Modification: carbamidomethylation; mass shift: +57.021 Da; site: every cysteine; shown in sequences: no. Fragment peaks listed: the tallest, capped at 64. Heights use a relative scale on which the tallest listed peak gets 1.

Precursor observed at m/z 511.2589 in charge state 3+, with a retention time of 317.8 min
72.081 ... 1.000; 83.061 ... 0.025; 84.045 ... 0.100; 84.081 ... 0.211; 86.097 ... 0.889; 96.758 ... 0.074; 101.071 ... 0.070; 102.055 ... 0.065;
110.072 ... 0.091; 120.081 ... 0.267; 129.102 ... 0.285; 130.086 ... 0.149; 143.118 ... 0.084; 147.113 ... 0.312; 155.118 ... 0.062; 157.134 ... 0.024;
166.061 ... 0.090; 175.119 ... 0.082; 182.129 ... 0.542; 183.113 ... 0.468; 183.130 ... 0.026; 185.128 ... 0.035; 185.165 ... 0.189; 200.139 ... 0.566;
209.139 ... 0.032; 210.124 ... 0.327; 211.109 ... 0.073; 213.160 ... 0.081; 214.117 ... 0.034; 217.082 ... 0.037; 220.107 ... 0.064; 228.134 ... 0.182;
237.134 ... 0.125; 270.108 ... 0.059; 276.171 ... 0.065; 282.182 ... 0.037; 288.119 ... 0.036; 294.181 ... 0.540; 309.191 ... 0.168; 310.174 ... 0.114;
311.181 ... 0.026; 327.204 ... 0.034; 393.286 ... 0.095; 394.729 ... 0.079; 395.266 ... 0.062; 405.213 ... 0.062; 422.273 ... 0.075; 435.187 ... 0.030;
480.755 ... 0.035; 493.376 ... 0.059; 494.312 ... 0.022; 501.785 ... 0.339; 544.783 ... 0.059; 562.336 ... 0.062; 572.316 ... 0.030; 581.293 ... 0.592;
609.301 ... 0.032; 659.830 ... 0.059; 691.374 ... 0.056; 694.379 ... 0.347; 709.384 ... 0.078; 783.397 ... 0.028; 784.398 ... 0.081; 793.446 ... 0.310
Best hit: VNTEQGDFVGRPGR
Reliability: 90%
Elemental formula: C64H102N22O22
Monoisotopic mass: 1530.7539 Da
Precursor mass error: +0.6 ppm
Matched intensity: 18%
Residues whose order the peaks leave open: V1-N2, G6-D7, F8-G13
Peak assignments: 72.081 imm. V; 84.045 imm. E-H2O; 101.071 imm. Q; 102.055 imm. E; 120.081 imm. F; 175.119 y1; 214.117 b2; 311.181 y3-H2O; 394.729 y7²⁺; 480.755 y9²⁺; 544.783 y10²⁺; 609.301 y11²⁺; 659.830 y12²⁺

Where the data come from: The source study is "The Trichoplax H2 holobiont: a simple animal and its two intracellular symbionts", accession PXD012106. The sample comes from Trichoplax sp. H2. Sample details: material: whole animals. Digestion of the proteins employed trypsin. Acquisition details: instrument Q Exactive, fragmentation HCD.